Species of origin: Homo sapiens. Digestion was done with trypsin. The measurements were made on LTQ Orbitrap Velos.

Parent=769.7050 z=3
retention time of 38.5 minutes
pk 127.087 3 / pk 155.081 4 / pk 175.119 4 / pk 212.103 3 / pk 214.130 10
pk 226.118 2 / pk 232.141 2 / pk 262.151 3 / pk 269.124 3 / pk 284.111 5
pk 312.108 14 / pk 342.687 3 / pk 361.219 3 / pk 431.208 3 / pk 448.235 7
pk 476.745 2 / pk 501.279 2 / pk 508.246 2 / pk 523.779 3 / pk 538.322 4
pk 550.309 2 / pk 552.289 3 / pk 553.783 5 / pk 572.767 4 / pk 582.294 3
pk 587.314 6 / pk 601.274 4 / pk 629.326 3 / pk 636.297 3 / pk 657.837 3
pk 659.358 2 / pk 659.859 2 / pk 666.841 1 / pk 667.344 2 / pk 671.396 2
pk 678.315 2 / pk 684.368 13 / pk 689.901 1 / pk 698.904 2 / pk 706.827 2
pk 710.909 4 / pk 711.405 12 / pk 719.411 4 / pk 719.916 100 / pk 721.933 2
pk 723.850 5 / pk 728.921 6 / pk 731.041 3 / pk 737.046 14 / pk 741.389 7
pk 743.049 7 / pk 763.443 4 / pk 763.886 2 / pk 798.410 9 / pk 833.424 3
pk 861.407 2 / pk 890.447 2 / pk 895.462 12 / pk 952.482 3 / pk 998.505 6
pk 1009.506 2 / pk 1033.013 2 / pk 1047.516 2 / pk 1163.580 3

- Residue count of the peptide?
  The peptide has 22 residues.

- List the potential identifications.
  (itraq4)-S(ph)PARPQPGEGPGGPGGPPEVSR
Probability: 99%

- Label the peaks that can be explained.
  internal-PG-CO = 127.087, internal-PG = 155.081, y1 = 175.119, internal-GPG = 212.103, internal-PQ = 226.118, y2 = 262.151, internal-GPGG = 269.124, a1 = 284.111, b1 = 312.108, y6++ = 342.687, y3 = 361.219, b6++ = 431.208, y9++ = 448.235, y10++ = 476.745, b8++ = 508.246, b9-H3PO4++ = 523.779, b4-H3PO4 = 538.322, internal-PARPQ = 550.309, b10-H3PO4++ = 552.289, y12++ = 553.783, b9++ = 572.767, y13++ = 582.294, y5 = 587.314, b10++ = 601.274, b12-H3PO4++ = 629.326, b4 = 636.297, b13-H3PO4++ = 657.837, y6-NH3 = 667.344, b12++ = 678.315, y6 = 684.368, b13++ = 706.827, y16++ = 723.850, prec-H3PO4+++ = 737.046, y7 = 741.389, y8 = 798.410, a6 = 833.424, b6 = 861.407, y9 = 895.462, y10 = 952.482, y21++ = 998.505, y11 = 1009.506, y13 = 1163.580

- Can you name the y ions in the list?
  y1, y2, y3, y5, y6, y7, y8, y9, y10, y11, y12, y13, y16 and y21.